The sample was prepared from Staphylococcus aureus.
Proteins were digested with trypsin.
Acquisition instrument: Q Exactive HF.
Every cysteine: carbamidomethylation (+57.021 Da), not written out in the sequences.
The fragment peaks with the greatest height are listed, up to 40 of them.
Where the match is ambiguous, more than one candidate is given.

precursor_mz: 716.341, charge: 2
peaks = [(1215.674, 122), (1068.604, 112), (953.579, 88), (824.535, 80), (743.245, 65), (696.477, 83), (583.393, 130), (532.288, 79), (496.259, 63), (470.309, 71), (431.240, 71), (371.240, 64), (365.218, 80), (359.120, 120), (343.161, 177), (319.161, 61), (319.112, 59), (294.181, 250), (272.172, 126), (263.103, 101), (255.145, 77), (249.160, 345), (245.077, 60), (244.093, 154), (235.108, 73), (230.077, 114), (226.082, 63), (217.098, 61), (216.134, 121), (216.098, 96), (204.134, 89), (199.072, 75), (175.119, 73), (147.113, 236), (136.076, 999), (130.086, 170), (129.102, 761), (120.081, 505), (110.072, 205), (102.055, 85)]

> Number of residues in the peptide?
The peptide has 12 residues.

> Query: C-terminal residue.
K (lysine).

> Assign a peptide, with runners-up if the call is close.
NEDIDEAITHFK [99%]

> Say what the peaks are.
mz,ion
147.11,y1
294.18,y2
431.24,y3
532.29,y4
244.09,b2
359.12,b3
129.10,y1-18
130.09,y1-17
226.08,b2-18
216.10,a2
102.06,Imm-E
110.07,Imm-H
120.08,Imm-F
Likely co-fragmented peptide: SKFDEQIIVVPR, charge 2, m/z 715.91; its peaks: y1 175.12, b2 216.13, y2 272.17, y3 371.24, y4 470.31, y5 583.39, y6 696.48, y7 824.54, y8 953.58, y9 1068.60, y10 1215.67